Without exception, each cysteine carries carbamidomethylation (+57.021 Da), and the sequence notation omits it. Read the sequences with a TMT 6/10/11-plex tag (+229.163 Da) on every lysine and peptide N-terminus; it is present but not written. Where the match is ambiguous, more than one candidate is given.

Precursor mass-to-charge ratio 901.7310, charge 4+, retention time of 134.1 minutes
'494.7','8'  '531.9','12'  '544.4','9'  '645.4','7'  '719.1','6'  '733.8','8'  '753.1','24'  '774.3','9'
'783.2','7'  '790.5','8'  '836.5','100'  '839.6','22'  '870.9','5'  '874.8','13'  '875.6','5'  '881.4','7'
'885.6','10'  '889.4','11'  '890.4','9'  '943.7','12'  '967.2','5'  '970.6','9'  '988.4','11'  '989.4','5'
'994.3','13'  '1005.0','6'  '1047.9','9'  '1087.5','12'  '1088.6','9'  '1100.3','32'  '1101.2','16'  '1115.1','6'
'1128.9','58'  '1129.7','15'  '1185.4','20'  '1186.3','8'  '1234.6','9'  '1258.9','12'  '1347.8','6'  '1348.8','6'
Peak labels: 494.7: b7++ | 531.9: y5++ | 544.4: b8++ | 645.4: b4+ | 719.1: y9++ | 753.1: y17+++ | 774.3: b5+ | 875.6: y12++ | 889.4: b6+ | 967.2: b23+++ | 988.4: b7+ | 989.4: b7+ M+1 | 994.3: y14++ | 1047.9: b25+++ | 1087.5: b8+ | 1088.6: b8+ M+1 | 1100.3: y16++ | 1128.9: y17++ | 1185.4: b20++ or y18++ | 1234.6: b9+
Proposed peptide: CLAAEDVVFIGPDTHAIQ[Deamidated]AMGDKIESK, low or CLAAEDVVFIGPDTHAIQAMGDKIESK via the M+1 peak, very low
The 1 Da shift has two readings: isotope or deamidation.

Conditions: Species sampled: Homo sapiens. The sample: strain: SH-SY5Y; material: cell lysate; extract: streptavidin enrichment of probe-labelled proteins. Proteolytic enzyme: trypsin. How were the spectra acquired? On Orbitrap Fusion Lumos, using CID. Expect fragment mass errors of up to 0.5 m/z.